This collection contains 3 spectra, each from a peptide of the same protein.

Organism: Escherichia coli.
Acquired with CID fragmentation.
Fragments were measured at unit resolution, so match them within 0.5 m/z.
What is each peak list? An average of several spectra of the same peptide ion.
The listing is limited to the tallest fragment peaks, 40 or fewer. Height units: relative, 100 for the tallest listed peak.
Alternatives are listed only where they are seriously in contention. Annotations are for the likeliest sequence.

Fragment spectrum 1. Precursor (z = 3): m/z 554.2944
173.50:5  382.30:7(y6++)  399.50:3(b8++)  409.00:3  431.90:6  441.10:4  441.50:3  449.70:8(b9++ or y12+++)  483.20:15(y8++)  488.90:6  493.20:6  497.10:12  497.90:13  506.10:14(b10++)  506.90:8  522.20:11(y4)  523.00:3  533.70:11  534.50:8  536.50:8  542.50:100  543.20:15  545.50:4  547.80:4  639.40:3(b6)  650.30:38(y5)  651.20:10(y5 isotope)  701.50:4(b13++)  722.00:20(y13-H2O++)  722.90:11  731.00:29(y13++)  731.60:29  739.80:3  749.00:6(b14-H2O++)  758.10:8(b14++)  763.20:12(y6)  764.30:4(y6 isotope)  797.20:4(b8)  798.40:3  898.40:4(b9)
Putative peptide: SLNRPAGTTIQDM[Oxidation]IK
Est. probability: 99%

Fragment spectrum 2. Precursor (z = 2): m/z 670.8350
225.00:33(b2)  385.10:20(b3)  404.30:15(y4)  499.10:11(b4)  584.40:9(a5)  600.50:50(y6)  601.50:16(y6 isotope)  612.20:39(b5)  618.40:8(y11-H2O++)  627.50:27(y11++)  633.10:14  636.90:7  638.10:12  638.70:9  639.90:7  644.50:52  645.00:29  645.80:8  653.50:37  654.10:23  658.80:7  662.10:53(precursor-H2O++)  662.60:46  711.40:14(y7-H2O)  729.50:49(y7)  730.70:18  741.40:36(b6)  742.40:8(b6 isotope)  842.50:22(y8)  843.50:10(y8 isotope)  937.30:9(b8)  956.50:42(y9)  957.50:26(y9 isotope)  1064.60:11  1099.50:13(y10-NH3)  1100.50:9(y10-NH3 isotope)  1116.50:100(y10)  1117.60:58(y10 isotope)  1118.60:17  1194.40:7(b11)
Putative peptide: SHC[Carbamidomethyl]NIEPVSGLK
Est. probability: 99%

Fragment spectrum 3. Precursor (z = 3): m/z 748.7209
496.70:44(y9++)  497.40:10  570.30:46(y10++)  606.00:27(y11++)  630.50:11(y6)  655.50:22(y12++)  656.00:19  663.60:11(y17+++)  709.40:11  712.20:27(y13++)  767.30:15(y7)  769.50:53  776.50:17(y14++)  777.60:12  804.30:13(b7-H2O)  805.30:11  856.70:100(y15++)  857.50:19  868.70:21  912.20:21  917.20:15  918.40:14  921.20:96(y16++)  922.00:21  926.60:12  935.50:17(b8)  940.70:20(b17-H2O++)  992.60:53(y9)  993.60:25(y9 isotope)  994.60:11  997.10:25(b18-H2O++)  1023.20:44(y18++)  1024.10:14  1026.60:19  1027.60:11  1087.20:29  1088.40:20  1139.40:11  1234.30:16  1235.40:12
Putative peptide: QAGFEC[Carbamidomethyl]EIVAFPQHGLLLSK
Est. probability: 99%

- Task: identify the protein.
  Uncharacterized protein YahJ (yahJ, P77554).

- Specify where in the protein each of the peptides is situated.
  SLNRPAGTTIQDMIK (135-149), SHCNIEPVSGLK (183-194), QAGFECEIVAFPQHGLLLSK (207-226).

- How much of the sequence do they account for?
  Together they cover 47 out of 460 residues (10%).